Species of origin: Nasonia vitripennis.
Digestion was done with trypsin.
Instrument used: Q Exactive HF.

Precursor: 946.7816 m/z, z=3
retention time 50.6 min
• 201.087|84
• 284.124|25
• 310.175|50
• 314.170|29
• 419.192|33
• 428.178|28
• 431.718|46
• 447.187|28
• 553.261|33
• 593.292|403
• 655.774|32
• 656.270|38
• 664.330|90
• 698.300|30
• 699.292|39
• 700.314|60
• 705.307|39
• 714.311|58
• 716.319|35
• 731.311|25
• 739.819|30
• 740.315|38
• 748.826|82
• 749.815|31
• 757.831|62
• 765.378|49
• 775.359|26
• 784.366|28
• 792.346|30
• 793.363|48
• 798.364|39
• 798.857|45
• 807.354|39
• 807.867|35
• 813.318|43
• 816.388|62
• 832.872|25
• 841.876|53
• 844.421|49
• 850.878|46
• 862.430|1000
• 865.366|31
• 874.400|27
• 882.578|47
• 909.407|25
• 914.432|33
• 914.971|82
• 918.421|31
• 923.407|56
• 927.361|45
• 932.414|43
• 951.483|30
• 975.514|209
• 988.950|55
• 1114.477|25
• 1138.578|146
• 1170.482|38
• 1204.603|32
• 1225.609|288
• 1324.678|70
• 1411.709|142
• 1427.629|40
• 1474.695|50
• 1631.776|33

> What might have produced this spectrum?
AEISC(cam)HDNKDGTVSVSYLPTAPGEYK
Est. probability: 99%

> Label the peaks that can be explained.
310.175: y(2)+; 593.292: y(5)+; 664.330: y(6)+; 765.378: y(7)+; 862.430: y(8)+; 431.718: y(8)++; 975.514: y(9)+; 1138.578: y(10)+; 1225.609: y(11)+; 1324.678: y(12)+; 1411.709: y(13)+; 201.087: b(2)+; 314.170: b(3)+; 813.318: b(7)+; 927.361: b(8)+; 1170.482: b(10)+; 1427.629: b(13)+; 714.311: b(13)++; 757.831: b(14)++; 850.878: b(16)++; 932.414: b(17)++; 988.950: b(18)++; 844.421: y(8)-H2O+; 655.774: b(12)-H2O++; 656.270: b(12)-NH3++; 705.307: b(13)-H2O++; 748.826: b(14)-H2O++; 798.364: b(15)-H2O++; 798.857: b(15)-NH3++; 841.876: b(16)-H2O++; 923.407: b(17)-H2O++; 284.124: PGE internal; 447.187: PGEY internal; 553.261: PTAPGE internal

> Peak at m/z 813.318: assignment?
You are looking at b(7)+ at m/z 813.318, which corresponds to the first 7 residues (AEISCHD), charge 1+.

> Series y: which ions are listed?
y2, y5, y6, y7, y8, y9, y10, y11, y12 and y13.

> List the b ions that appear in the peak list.
b2, b3, b7, b8, b10, b13, b14, b16, b17 and b18.